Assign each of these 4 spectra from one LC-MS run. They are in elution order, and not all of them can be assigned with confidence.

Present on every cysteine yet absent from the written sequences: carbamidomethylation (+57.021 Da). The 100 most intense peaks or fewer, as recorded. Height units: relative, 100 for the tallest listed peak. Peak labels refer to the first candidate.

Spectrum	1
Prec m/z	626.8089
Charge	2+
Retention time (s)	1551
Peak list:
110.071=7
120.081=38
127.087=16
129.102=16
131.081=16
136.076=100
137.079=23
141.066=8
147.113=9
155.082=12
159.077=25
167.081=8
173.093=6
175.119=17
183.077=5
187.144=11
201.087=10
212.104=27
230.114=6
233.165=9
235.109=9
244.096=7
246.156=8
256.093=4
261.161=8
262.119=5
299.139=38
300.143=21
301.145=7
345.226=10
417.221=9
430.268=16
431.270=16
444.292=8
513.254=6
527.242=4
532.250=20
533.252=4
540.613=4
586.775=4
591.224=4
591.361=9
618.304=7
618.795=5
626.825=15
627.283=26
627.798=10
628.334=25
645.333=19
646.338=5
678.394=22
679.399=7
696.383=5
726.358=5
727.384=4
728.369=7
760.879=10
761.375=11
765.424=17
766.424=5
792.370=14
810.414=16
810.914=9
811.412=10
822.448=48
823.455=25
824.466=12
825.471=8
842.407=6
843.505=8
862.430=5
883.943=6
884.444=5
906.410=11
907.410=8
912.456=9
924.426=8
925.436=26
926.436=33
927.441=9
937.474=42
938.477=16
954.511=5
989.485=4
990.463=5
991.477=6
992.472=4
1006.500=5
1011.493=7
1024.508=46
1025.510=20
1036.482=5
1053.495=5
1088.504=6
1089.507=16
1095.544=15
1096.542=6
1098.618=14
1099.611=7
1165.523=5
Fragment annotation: nothing assigned
Best match: unknown
Precursor neutral mass: 1251.603 Da
A peptide near this m/z would explain some peaks: ASASDGSSFVVAR [z=2] - b2 (159.08), y1 (175.12), b3 (230.11), y2 (246.16), y3 (345.23), y4 (444.29), y5 (591.36), y6 (678.39), y7 (765.42), y8 (822.45), y9 (937.47), y10 (1024.51), y11 (1095.54)

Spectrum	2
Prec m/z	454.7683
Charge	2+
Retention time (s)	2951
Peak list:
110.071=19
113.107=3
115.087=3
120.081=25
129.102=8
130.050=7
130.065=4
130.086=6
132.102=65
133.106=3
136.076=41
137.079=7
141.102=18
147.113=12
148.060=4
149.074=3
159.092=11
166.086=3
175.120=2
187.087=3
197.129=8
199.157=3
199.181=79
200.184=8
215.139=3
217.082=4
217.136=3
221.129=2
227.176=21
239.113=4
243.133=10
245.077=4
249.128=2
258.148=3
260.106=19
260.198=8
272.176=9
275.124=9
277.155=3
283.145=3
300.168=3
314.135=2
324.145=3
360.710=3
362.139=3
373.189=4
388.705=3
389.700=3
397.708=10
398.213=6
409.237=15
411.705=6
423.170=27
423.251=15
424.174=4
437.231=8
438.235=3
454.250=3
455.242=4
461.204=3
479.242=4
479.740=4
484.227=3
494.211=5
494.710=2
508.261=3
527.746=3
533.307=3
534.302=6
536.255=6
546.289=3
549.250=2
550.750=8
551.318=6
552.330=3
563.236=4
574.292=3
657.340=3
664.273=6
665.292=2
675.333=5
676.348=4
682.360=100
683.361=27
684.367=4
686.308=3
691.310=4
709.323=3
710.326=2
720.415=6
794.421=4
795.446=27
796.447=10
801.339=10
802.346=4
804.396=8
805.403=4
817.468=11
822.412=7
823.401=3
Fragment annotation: y1-18 (129.10), y1-17 (130.09), immonium Y (136.08), immonium Y isotope (137.08), y1 (147.11), a2 (199.18), a2 isotope (200.18), b2 (227.18), y2 (260.20), int. IMQ (373.19), int. MQY (423.17), int. MQY isotope (424.17), y4-18 (533.31), int. IMQY (536.26), y4 (551.32), y5 (682.36), y5 isotope (683.36), y5 2nd isotope (684.37), y6 (795.45), y6 isotope (796.45)
Best match: LIMQYLK [55%]
Precursor neutral mass: 907.522 Da

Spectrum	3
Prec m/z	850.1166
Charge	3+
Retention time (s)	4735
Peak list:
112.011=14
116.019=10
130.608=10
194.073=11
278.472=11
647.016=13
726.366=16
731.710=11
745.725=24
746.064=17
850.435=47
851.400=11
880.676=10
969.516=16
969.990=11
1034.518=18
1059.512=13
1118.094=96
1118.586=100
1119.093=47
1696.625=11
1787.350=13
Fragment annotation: nothing assigned
Best match: none found
Precursor neutral mass: 2547.328 Da

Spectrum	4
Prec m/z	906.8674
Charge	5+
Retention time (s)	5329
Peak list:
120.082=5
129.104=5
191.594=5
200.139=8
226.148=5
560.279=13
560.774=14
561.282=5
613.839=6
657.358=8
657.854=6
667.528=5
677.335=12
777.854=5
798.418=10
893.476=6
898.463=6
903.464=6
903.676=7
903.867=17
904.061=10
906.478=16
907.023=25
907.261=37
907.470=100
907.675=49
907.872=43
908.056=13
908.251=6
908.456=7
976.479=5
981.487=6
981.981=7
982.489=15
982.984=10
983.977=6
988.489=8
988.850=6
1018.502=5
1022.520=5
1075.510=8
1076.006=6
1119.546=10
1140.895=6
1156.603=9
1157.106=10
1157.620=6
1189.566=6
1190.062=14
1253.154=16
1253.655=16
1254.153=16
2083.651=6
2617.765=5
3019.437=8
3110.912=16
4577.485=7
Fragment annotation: nothing assigned
Best match: unidentified
Precursor neutral mass: 4529.301 Da

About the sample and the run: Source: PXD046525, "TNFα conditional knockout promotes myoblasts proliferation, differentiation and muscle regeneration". The biological source of the sample is Mus musculus. The study asks how loss of TNFα in muscle affects myoblast differentiation and which proteins in the TNFα pathway change. Primary myoblasts from floxed control and TNFα conditional knockout mice were differentiated for 2 days, and their nuclear and cytoplasmic proteins were profiled separately. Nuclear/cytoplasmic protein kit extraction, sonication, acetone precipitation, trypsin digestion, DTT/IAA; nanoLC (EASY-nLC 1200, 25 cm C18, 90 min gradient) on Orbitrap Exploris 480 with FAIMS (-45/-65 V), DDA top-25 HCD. Sample details: material: primary myoblasts; genotype: floxed control (Tnf flox); time: 2 days differentiation; extract: nuclear protein fraction. The enzyme used for digestion was trypsin. Fragmentation: HCD; instrument: Orbitrap Exploris 480.